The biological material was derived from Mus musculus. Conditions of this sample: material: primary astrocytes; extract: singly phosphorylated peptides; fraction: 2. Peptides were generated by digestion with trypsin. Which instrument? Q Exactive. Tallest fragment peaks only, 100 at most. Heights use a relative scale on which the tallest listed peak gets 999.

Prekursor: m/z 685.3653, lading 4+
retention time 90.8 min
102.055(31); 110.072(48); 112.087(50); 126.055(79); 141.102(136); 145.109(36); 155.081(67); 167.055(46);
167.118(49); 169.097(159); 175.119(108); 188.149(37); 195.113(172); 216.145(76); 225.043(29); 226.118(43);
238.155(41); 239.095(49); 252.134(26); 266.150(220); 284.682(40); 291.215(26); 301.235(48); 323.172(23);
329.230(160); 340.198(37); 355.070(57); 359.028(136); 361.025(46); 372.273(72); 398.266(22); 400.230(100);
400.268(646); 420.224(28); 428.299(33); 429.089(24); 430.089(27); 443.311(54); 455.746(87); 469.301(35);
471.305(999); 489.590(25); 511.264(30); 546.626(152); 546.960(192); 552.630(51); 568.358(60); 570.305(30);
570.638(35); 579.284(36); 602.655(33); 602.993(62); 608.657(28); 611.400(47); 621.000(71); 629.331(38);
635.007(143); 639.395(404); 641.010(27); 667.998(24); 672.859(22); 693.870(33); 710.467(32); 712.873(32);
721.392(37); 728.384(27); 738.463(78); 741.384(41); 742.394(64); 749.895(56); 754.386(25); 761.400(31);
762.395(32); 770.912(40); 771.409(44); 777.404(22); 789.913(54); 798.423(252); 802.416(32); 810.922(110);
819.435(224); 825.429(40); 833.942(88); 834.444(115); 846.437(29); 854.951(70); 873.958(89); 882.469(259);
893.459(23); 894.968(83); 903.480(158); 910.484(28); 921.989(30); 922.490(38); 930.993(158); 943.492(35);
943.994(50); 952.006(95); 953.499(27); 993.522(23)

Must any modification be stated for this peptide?
Yes, list an iTRAQ 4-plex tag on the N-terminus and phosphorylation on S18.

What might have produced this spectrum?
{"[+144.1021]-ALAAPAVPPAPGPPGPRS[+79.9663]PQREPQR": "confident"}

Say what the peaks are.
175.12 = y1; 400.23 = y3; 910.48 = y7; 455.75 = y7++; 579.28 = y15+++; 216.15 = b1; 329.23 = b2; 400.27 = b3; 471.31 = b4; 568.36 = b5; 639.40 = b6; 738.46 = b7; 511.26 = y4-H2O; 893.46 = y7-NH3; 693.87 = y12-H3PO4++; 742.39 = y13-H3PO4++; 770.91 = y14-H3PO4++; 819.44 = y15-H3PO4++; 854.95 = y16-H3PO4++; 903.48 = y17-H3PO4++; 952.01 = y18-H3PO4++; 188.15 = a1; 301.24 = a2; 372.27 = a3; 443.31 = a4; 611.40 = a6; 710.47 = a7; 141.10 = int(AP-CO); 155.08 = int(PG); 167.12 = int(PP-CO); 169.10 = int(AP); 195.11 = int(PP); 226.12 = int(PQ); 252.13 = int(PGP); 266.15 = int(PPA); 323.17 = int(PAPG); 420.22 = int(PPAPG); 102.06 = imm(E); 112.09 = imm(R-NH3); 145.11 = cleaved tag; 771.41 = y14-H3PO4++ isotope

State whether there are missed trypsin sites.
Missed sites: 2, after R17 and R21.

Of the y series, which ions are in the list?
y1, y3, y7 and y15.

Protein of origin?
Serine/threonine-protein kinase PAK 4 (Pak4, Q8BTW9), residues 276 to 300.